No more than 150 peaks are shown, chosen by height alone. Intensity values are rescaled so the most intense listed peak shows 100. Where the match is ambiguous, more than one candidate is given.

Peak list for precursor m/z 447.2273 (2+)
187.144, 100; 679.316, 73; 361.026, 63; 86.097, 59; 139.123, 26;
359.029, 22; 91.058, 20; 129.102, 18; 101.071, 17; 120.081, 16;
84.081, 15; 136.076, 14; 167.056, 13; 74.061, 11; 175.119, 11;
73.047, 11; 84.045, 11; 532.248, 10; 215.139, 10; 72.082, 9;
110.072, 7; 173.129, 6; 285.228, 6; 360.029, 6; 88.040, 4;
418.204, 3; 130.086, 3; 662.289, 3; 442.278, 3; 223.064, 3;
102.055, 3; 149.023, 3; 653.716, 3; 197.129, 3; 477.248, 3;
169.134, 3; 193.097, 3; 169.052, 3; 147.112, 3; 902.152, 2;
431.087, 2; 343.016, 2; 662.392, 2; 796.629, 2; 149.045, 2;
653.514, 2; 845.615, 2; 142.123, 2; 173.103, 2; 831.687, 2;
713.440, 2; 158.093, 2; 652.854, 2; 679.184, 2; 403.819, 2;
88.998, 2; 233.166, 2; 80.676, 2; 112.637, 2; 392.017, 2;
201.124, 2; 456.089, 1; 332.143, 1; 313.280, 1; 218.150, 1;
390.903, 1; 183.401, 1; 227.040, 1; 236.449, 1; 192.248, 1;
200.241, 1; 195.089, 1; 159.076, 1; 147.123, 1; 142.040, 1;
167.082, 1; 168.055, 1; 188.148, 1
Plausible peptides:
1) TIFNNER (confidence 95%)
Precursor mass error: -0.3 ppm; Share of listed intensity explained: 48%; Bonds covered: 4 of 6; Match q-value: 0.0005; Taxon: Schistosoma mansoni; Measured neutral mass: 892.440 Da; Residues the ladder does not order: T1-I2, N5-E6
Fragment assignments:
74.06,a1
84.05,imm(E-H2O)
86.10,imm(L/I)
102.06,imm(E)
120.08,imm(F)
158.09,y1-NH3
175.12,y1
187.14,a2
188.15,a2 isotope
197.13,b2-H2O
215.14,b2
418.20,y3
532.25,y4
662.29,y5-NH3
679.32,y5

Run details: Sample: Schistosoma mansoni. Proteolysis: trypsin.